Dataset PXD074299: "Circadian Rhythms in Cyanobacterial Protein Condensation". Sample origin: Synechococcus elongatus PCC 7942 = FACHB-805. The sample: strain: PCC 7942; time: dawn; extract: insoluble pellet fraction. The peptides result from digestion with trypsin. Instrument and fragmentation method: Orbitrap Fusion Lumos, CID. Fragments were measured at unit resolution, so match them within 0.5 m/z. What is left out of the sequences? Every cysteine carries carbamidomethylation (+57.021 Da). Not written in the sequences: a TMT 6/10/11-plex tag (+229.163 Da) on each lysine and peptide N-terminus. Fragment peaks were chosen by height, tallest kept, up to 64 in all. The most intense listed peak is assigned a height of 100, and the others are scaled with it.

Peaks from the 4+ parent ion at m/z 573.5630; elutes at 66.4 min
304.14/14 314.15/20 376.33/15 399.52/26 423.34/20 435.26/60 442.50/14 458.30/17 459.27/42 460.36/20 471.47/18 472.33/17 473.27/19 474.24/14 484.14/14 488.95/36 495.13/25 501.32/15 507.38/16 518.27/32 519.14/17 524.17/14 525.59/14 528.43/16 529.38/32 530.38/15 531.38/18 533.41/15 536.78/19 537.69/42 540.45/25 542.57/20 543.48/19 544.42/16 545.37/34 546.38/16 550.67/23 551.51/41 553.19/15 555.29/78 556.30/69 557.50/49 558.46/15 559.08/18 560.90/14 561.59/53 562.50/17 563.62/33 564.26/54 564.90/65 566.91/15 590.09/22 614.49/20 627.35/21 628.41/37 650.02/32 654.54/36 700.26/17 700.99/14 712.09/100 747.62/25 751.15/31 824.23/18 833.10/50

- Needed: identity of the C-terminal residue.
  The residue is arginine (R).

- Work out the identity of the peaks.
  y10++ = 590.09, y11++ +E = 654.54, y12++ +D = 712.09, y13++ +A = 747.62, y15++ +GN = 833.10, y18+++ +NPA = 650.02, b2+ +DN = 459.27, b4+ +PA = 627.35

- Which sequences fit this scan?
  DNPAGNADEQTPIVLVRPR
ID confidence: 99%

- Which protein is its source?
  F420-0:Gamma-glutamyl ligase (Synpcc7942_2400, Q31KI9), residues 367 to 385; the same sequence is also encoded elsewhere (other genes: 1).

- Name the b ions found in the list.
  b2 and b4.

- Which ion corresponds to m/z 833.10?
  m/z 833.10 is labelled y15++, which refers to the last 15 residues (GNADEQTPIVLVRPR), charge 2+.